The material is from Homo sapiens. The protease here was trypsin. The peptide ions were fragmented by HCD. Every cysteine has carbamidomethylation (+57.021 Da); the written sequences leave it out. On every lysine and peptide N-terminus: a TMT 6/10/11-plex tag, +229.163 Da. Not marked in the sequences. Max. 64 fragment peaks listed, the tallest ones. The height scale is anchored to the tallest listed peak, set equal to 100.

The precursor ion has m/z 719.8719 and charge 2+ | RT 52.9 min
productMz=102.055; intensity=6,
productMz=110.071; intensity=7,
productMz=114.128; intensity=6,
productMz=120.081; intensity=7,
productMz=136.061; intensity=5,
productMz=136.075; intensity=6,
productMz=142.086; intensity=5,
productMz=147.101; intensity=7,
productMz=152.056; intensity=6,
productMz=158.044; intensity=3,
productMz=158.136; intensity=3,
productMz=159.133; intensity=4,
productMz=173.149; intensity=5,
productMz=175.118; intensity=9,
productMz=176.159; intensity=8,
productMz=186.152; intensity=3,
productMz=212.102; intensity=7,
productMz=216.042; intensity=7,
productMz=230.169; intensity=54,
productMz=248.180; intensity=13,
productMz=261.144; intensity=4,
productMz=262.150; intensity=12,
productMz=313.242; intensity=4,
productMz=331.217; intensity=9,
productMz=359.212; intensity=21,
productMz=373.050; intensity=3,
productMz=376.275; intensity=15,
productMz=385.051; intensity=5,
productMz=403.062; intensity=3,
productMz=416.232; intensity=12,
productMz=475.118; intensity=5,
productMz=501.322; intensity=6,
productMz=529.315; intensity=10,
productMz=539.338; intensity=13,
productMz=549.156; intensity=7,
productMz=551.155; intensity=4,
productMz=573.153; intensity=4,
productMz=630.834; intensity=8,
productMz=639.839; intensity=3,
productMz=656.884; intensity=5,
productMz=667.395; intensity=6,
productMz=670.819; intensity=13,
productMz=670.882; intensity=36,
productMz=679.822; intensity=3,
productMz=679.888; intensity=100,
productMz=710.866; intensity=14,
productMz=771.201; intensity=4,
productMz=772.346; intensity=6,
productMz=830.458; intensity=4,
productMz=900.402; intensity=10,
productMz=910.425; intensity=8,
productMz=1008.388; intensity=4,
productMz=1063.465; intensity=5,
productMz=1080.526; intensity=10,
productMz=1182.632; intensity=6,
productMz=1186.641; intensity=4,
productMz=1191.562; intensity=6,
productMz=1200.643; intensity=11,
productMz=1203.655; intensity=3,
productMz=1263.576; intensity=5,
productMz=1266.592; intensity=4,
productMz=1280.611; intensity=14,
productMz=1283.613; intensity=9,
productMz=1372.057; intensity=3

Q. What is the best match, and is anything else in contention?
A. EGLY[Phospho]QYK
Probability correct: 0.99
Other candidates: nothing close

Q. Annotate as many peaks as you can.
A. 376.275 y1, 539.338 y2, 667.395 y3, 910.425 y4, 1080.526 y6, 359.212 b1, 416.232 b2, 529.315 b3, 772.346 b4, 900.402 b5, 1063.465 b6, 331.217 a1, 501.322 a3, 670.882 precursor-H3PO4^2, 710.866 precursor-H2O^2, 102.055 imm. E, 136.075 imm. Y, 216.042 imm. Y(ph), 230.169 cleaved tag

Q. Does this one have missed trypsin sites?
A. No missed cleavages.

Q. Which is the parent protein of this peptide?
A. Eukaryotic translation initiation factor 3 subunit A (EIF3A, Q14152), residues 69 to 75.

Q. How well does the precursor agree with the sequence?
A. The deviation from the calculated m/z of 719.8728 is -1.3 ppm.

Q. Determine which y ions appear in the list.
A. y1, y2, y3, y4 and y6.